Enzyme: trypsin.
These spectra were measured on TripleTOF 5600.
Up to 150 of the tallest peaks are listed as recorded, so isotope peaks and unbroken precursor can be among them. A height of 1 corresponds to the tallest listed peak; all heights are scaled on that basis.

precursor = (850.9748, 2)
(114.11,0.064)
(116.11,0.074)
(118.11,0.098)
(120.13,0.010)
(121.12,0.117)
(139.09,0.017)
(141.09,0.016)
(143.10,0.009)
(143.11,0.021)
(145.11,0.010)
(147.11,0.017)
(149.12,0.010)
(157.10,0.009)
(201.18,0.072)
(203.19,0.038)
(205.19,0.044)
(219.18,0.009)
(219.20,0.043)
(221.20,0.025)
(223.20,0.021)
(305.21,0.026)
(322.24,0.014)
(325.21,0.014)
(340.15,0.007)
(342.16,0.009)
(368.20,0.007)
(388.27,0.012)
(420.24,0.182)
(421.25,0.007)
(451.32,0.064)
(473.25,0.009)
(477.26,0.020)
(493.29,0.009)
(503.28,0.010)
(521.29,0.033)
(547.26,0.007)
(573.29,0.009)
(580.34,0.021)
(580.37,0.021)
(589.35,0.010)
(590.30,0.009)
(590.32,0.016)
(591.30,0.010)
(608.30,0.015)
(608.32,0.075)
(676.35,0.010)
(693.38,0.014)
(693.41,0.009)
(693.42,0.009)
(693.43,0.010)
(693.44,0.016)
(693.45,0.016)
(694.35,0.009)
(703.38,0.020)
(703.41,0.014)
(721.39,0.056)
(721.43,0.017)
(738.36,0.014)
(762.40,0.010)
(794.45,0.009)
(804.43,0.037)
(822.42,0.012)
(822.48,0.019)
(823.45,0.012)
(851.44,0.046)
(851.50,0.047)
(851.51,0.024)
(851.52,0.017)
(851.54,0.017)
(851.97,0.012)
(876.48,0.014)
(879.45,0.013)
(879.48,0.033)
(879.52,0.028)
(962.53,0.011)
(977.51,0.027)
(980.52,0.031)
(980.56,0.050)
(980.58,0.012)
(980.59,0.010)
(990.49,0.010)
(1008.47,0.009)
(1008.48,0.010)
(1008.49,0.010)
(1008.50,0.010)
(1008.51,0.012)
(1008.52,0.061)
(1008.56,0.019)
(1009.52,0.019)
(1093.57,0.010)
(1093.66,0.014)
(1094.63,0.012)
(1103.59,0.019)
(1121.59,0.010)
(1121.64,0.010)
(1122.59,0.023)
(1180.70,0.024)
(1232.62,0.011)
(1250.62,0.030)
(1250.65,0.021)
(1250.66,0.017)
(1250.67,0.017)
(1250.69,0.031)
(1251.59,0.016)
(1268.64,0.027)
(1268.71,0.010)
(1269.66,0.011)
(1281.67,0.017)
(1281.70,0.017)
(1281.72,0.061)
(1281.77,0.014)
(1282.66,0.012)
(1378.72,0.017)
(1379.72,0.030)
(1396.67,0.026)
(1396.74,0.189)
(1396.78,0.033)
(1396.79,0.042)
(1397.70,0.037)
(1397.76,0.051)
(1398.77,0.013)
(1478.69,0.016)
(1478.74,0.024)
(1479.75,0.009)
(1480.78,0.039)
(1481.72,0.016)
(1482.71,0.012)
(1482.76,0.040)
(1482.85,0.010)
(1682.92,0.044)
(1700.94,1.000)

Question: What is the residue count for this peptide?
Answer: Residue count: 10.

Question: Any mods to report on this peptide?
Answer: Yes. Mods: an iTRAQ 8-plex tag on the N-terminus and an iTRAQ 8-plex tag on K10.

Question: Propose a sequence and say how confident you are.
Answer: (itraq8)-DTSITGELEK(itraq8) [99%]

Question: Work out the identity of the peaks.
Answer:
| m/z | ion |
|---|---|
| 420.24 | b1 |
| 121.12 | reporter |
| 118.11 | reporter |
| 608.32 | b3 |
| 116.11 | reporter |
| 451.32 | y1 |
| 114.11 | reporter |
| 1281.72 | y9 |
| 980.56 | y6 |
| 804.43 | b5-H2O |
| 521.29 | b2 |
| 879.48 | b6 |
| 980.52 | a7 |
| 879.52 | y5 |
| 1180.70 | y8 |
| 580.37 | y2 |
| 1250.65 | b9 |
| 703.38 | b4-H2O |
| 822.48 | y4 |
| 1103.59 | b8-H2O |
| 590.32 | b3-H2O |
| 693.44 | y3 |
| 1093.66 | y7 |
| 1008.51 | b7 |
| 962.53 | y6-H2O |
| 1232.62 | b9-H2O |
| 503.28 | b2-H2O |
| 1121.59 | b8 |
| 990.49 | b7-H2O |
| 493.29 | a2 |

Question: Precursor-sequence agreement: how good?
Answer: Theory gives m/z 850.9800; the error is then -6.1 ppm.

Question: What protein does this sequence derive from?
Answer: Myosin heavy chain 11 (MYH11, A0ABI7XPR3), residues 207 to 216.